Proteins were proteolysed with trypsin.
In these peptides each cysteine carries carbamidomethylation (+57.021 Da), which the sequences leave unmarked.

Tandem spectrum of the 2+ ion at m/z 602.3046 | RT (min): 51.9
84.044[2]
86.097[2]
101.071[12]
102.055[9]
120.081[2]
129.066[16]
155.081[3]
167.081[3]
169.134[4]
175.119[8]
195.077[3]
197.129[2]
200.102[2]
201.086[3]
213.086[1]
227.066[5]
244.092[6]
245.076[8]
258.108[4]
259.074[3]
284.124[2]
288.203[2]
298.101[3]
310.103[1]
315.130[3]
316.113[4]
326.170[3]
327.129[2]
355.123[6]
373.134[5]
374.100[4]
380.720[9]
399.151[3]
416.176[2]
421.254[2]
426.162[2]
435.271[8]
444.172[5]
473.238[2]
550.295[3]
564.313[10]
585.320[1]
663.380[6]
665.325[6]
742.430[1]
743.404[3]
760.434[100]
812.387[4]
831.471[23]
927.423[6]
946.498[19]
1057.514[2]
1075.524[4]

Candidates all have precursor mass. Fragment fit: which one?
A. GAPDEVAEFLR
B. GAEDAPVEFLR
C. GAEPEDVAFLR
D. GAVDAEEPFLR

The answer is B.

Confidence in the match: near certain, 99%
Assigned peaks:
y6	760.43
y7	831.47
y8	946.50
b2	129.07
a2	101.07
y4	564.31
imm E	102.06
y6^2+	380.72
y1	175.12
int ED	245.08
y3	435.27
y5	663.38
b4-18	355.12
b4	373.13
b5	444.17
int ED-18	227.07
b3	258.11
int AED	316.11
int PV-28	169.13
int AE	201.09
y6-17	743.40
int AED-18	298.10
int PVE	326.17
int DAP	284.12
y2	288.20
a5	416.18
int PVEF	473.24
imm E-18	84.04
b5-18	426.16
imm L/I	86.10
int PV	197.13
imm F	120.08
y6-18	742.43
Apparently also in the isolation window: EM[Oxidation]DFDEFVR, charge 2, m/z 602.25; its peaks: y3 421.25, y4 550.30, y5 665.33, y6 812.39, y7 927.42